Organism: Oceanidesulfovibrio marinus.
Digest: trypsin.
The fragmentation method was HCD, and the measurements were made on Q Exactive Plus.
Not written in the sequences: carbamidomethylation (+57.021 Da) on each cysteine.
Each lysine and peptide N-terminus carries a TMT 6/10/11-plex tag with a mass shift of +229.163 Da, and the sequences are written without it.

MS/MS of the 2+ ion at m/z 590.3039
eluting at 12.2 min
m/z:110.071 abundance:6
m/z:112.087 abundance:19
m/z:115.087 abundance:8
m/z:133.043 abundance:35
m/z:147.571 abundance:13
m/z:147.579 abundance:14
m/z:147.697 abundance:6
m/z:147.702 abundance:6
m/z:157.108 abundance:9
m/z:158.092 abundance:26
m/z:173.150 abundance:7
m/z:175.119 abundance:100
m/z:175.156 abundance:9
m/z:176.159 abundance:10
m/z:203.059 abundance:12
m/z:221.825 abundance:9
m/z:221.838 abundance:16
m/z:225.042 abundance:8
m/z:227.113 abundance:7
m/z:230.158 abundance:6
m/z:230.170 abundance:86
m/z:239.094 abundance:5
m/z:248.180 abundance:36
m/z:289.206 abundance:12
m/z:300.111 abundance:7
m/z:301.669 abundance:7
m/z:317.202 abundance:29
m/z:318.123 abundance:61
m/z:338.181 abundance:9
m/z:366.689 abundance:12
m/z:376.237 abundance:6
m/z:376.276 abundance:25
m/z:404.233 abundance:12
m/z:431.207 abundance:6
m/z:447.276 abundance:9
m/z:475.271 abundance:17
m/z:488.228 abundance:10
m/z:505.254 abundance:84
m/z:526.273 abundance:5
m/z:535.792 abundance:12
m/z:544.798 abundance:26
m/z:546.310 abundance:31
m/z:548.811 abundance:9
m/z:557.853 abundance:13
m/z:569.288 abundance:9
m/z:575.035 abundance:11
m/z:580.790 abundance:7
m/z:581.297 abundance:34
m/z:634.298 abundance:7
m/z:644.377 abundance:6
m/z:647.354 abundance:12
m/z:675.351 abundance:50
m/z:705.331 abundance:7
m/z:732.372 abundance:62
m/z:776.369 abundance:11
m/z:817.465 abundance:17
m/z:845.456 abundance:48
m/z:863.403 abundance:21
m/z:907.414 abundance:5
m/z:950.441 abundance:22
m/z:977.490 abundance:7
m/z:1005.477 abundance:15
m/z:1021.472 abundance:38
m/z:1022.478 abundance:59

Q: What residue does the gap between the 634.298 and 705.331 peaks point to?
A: With a residue mass of 71.037, alanine (A) matches the gap of 71.033.

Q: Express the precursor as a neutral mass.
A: Neutral mass: 1178.593 Da; formula: (m/z − 1.00728) × 2.

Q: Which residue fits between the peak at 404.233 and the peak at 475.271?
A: Observed difference: 71.038. Matching residue: alanine (A). Residue mass: 71.037.

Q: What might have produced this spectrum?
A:
- SSAAEGLCR 99%

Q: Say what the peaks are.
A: 112.087 -> imm. R-NH3, 133.043 -> imm. C(cam), 157.108 -> y1-H2O, 158.092 -> y1-NH3, 175.119 -> y1, 230.170 -> tag ion, 289.206 -> a1, 317.202 -> b1, 318.123 -> y2-NH3, 376.237 -> a2, 404.233 -> b2, 431.207 -> y3-NH3, 447.276 -> a3, 475.271 -> b3, 488.228 -> y4-NH3, 505.254 -> y4, 546.310 -> b4, 581.297 -> prec-H2O++, 634.298 -> y5, 647.354 -> a5, 675.351 -> b5, 705.331 -> y6, 732.372 -> b6, 776.369 -> y7, 817.465 -> a7, 845.456 -> b7, 863.403 -> y8, 977.490 -> a8, 1005.477 -> b8

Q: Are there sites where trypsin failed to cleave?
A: None were missed.

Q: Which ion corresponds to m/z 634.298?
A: The identity of the m/z 634.298 peak is y5: the last 5 residues (EGLCR), charge 1+.